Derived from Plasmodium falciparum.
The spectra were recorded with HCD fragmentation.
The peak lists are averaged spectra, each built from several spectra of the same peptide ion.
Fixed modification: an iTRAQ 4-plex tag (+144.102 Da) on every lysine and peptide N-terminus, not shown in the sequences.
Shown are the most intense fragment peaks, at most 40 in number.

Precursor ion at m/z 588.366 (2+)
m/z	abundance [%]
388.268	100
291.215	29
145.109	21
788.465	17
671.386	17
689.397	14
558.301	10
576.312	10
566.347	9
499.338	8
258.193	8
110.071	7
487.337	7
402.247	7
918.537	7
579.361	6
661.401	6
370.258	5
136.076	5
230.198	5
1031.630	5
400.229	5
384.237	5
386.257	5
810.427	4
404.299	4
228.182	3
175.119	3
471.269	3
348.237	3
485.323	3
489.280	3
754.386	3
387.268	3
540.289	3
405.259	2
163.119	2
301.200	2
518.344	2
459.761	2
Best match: IGSSSLVPK (firm, 99%)
Modified residues: only the fixed ones
Share of listed intensity explained: 77%
Labelled peaks: intact tag 145.109; a1 230.198; b1 258.193; y1 291.215; y2-H2O 370.258; b3-H2O 384.237; y2 388.268; b3 402.247; b4-H2O 471.269; y3 487.337; b4 489.280; b5-H2O 558.301; b5 576.312; parent-H2O^2+ 579.361; a6 661.401; b6-H2O 671.386; b6 689.397; b7 788.465; y8 918.537